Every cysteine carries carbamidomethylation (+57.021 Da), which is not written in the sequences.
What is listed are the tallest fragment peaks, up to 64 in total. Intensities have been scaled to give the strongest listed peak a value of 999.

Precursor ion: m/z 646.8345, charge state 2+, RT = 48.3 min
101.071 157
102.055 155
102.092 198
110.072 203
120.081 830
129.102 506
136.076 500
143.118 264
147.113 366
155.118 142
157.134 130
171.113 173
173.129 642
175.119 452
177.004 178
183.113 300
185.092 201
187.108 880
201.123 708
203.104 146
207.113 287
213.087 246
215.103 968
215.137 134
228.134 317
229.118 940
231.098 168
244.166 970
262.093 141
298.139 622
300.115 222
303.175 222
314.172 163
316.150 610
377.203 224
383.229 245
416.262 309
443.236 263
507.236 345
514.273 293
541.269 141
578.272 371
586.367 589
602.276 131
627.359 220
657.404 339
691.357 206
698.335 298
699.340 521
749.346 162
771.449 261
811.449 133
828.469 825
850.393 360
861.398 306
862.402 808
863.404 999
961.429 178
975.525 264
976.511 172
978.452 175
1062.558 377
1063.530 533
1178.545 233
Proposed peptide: ETSFGNAGIIQR
ID confidence: 99%
Alternative assignments: none in contention
Modifications: none | Calculated mass: 1291.6521 Da | Share of listed intensity explained: 24% | Bond coverage: 9 of 11 | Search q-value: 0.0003 | Observed mass: 1291.654 Da | Stretches of unproven order: E1-T2, G8-I9
Peak labels:
101.071 157 imm(Q)
102.055 155 a1
102.092 198 unknown
110.072 203 unknown
120.081 830 imm(F)
129.102 506 unknown
136.076 500 unknown
143.118 264 unknown
147.113 366 unknown
155.118 142 unknown
157.134 130 unknown
171.113 173 unknown
173.129 642 unknown
175.119 452 y1
177.004 178 unknown
183.113 300 unknown
185.092 201 unknown
187.108 880 unknown
201.123 708 unknown
203.104 146 a2
207.113 287 unknown
213.087 246 b2-H2O
215.103 968 unknown
215.137 134 unknown
228.134 317 unknown
229.118 940 unknown
231.098 168 b2
244.166 970 unknown
262.093 141 unknown
298.139 622 unknown
300.115 222 b3-H2O
303.175 222 y2
314.172 163 unknown
316.150 610 unknown
377.203 224 unknown
383.229 245 unknown
416.262 309 y3
443.236 263 unknown
507.236 345 unknown
514.273 293 unknown
541.269 141 unknown
578.272 371 unknown
586.367 589 y5
602.276 131 unknown
627.359 220 unknown
657.404 339 y6
691.357 206 unknown
698.335 298 unknown
699.340 521 unknown
749.346 162 unknown
771.449 261 y7
811.449 133 y8-NH3
828.469 825 y8
850.393 360 unknown
861.398 306 unknown
862.402 808 unknown
863.404 999 unknown
961.429 178 unknown
975.525 264 y9
976.511 172 unknown
978.452 175 unknown
1062.558 377 y10
1063.530 533 unknown
1178.545 233 unknown
Likely co-fragmented peptide: LDSIYGTYTEK [z=2] - y1 147.113, b2 229.118, b3 316.150, y3 377.203, y6 698.335, y7 861.398

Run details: The protease used was trypsin. Fragmentation was carried out by HCD, with Q Exactive HF-X as the instrument.